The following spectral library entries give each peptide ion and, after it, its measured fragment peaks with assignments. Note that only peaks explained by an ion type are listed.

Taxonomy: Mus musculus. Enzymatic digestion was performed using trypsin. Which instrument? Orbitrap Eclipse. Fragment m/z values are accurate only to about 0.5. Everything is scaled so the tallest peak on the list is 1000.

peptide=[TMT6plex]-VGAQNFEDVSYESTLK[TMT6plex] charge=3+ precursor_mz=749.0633
[245.09, 61] y2 2+ | [293.22, 175] b4 2+ | [329.20, 129] b1 | [376.29, 1000] y1 | [377.24, 181] y1 isotope |
[386.18, 186] b2 | [429.22, 89] a3 | [457.29, 432] b3 | [458.28, 79] b3 isotope | [489.45, 720] y2 |
[490.37, 196] y2 isotope | [545.63, 63] b8 2+ | [585.46, 527] b4 | [586.62, 132] b4 isotope | [590.38, 397] y3 |
[591.28, 88] y3 isotope | [659.35, 80] y4-H2O | [677.44, 561] y4 | [678.48, 136] y4 isotope | [699.40, 643] b5 |
[806.46, 257] y5 | [818.48, 85] a6 | [829.50, 60] b6-NH3 | [846.42, 262] b6 | [847.32, 150] b6 isotope |
[969.48, 161] y6 | [970.51, 81] y6 isotope | [975.62, 247] b7 | [976.51, 137] b7 isotope | [1056.57, 300] y7 |
[1057.51, 135] y7 isotope | [1090.56, 767] b8 | [1091.55, 598] b8 isotope | [1189.62, 155] b9 | [1190.70, 74] b9 isotope |
[1258.63, 306] b10-H2O | [1259.61, 161] b10-H2O isotope | [1276.70, 123] b10 | [1277.73, 101] b10 isotope
Confidence in the match: secure

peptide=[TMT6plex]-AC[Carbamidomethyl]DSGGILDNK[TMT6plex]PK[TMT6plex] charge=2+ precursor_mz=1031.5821
[273.29, 284] a1 | [301.18, 383] b1 | [376.26, 210] y1 | [433.27, 91] a2 | [455.37, 86] y2-H2O |
[461.32, 133] b2 | [473.32, 1000] y2 | [474.35, 339] y2 isotope | [576.31, 695] b3 | [577.43, 318] b3 isotope |
[663.27, 108] b4 | [720.35, 133] b5 | [721.33, 70] b5 isotope | [777.30, 473] b6 | [778.35, 219] b6 isotope |
[830.61, 127] y3 | [831.65, 81] y3 isotope | [862.44, 196] a7 | [890.36, 192] b7 | [891.45, 104] b7 isotope |
[944.63, 245] y4 | [945.72, 131] y4 isotope | [1003.46, 81] b8 | [1118.52, 211] b9 | [1172.79, 75] y6 |
[1173.65, 43] y6 isotope | [1232.46, 83] b10
Confidence in the match: secure

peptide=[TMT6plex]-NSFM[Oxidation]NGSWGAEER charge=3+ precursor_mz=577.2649
[287.15, 57] y2-NH3 | [304.16, 328] y2 | [344.17, 245] b1 | [403.32, 358] a2 | [431.24, 591] b2 |
[504.34, 175] y4 | [550.34, 159] a3 | [561.32, 1000] y5 | [562.41, 161] y5 isotope | [730.34, 56] y6-NH3 |
[747.32, 305] y6 | [834.35, 271] y7 | [835.53, 94] y7 isotope | [891.42, 538] y8 | [892.60, 396] y8 isotope
Confidence in the match: secure

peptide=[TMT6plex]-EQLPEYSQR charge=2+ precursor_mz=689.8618
[268.10, 83] y4-H2O 2+ | [286.13, 100] y2-NH3 | [303.21, 79] y2 | [331.18, 254] a1 | [359.22, 560] b1 |
[373.21, 89] y3-NH3 | [390.19, 218] y3 | [459.28, 251] a2 | [487.26, 1000] b2 | [488.42, 70] b2 isotope |
[536.29, 88] y4-NH3 | [553.29, 443] y4 | [572.34, 377] a3 | [582.30, 38] b3-H2O | [600.34, 853] b3 |
[601.44, 46] b3 isotope | [681.12, 133] parent-H2O 2+ | [682.41, 39] y5 | [697.26, 52] b4 | [762.38, 180] y6-NH3 |
[779.40, 520] y6 | [780.50, 54] y6 isotope | [798.50, 117] a5 | [826.48, 582] b5 | [892.51, 194] y7 |
[961.52, 110] a6 | [989.57, 137] b6 | [1002.47, 44] y8-H2O | [1003.46, 95] y8-NH3 | [1020.48, 296] y8 |
[1058.47, 67] b7-H2O | [1076.52, 87] b7 | [1204.58, 129] b8
Confidence in the match: secure

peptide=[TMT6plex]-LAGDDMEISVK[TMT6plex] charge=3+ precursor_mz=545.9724
[315.34, 43] a1 | [343.29, 107] b1 | [376.31, 711] y1 | [377.26, 100] y1 isotope | [414.41, 79] b2 |
[471.30, 45] b3 | [475.37, 420] y2 | [476.36, 59] y2 isotope | [562.46, 972] y3 | [563.50, 155] y3 isotope |
[586.37, 147] b4 | [675.49, 235] y4 | [676.56, 46] y4 isotope | [701.37, 1000] b5 | [702.55, 258] b5 isotope |
[804.46, 91] y5 | [805.44, 28] y5 isotope | [832.38, 404] b6 | [833.33, 115] b6 isotope | [933.44, 191] a7 |
[961.47, 687] b7 | [962.57, 241] b7 isotope
Confidence in the match: secure

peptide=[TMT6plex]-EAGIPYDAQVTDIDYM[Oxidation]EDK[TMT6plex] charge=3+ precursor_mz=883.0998
[331.26, 73] a1 | [359.10, 85] b1 | [376.21, 580] y1 | [377.17, 185] y1 isotope | [430.28, 88] b2 |
[487.39, 498] b3 | [488.42, 111] b3 isotope | [491.22, 82] y2 | [572.37, 290] a4 | [600.42, 1000] b4 |
[601.42, 298] b4 isotope | [620.34, 116] y3 | [621.44, 61] y3 isotope | [697.45, 45] b5 | [767.28, 44] y4 |
[860.42, 62] b6 | [975.46, 181] b7 | [976.39, 83] b7 isotope | [1045.52, 56] y6 | [1046.47, 117] b8 |
[1047.47, 56] b8 isotope | [1174.45, 65] b9
Confidence in the match: secure